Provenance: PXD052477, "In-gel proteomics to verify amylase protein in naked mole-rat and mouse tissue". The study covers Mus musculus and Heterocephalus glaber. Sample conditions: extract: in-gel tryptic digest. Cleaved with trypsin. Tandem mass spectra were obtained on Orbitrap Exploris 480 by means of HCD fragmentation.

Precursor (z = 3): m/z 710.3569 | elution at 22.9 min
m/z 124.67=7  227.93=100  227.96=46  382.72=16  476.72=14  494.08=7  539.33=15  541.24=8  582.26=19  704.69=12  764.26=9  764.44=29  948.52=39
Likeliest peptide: DASPGRGSHSQTPSPGAPPLGR (about even)
Observed mass: 2128.049 Da
Annotation: y10 948.52 | y8 764.44 | b12-H2O++ 582.26 | y8++ 382.72 | y5 539.33